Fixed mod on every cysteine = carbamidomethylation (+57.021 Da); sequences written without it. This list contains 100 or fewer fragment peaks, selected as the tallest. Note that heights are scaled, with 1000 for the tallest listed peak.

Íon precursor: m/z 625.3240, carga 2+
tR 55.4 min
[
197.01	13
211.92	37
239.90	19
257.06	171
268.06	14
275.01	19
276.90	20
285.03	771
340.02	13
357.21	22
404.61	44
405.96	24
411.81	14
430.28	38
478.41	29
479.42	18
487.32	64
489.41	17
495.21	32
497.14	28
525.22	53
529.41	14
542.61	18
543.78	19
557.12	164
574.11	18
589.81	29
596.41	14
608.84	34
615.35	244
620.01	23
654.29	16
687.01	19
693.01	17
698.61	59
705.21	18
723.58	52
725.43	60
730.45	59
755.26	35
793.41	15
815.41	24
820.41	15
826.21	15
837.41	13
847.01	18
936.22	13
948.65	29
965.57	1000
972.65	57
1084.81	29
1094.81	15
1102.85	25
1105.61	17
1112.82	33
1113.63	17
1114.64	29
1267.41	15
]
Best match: HFPLTETYNK
Match probability: 0.99
Mods: none | Elemental formula: C58H84N14O17 | Precursor mass error: +15.6 ppm | Cleavages seen: 4 of 9 | Taxon: Desulfonema magnum | Precursor neutral mass: 1248.633 Da | Order taken from the database: P3-L4, T5-E6, T7-K10
Ions assigned: 525.22 y4; 755.26 y6; 965.57 y8; 557.12 y9(2+); 285.03 b2; 495.21 b4; 725.43 b6; 257.06 a2

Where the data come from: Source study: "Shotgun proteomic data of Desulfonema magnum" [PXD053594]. Derived from Desulfonema magnum str. Montpellier. Recorded for this sample: material: cells; medium: 3-phenylpropanoate; extract: whole-cell lysate, in-solution tryptic digest (shotgun). The proteins underwent trypsin digestion. What were the spectra measured on? Bruker Daltonics amaZon series. Fragment masses are of low resolution, good to about 0.5 m/z.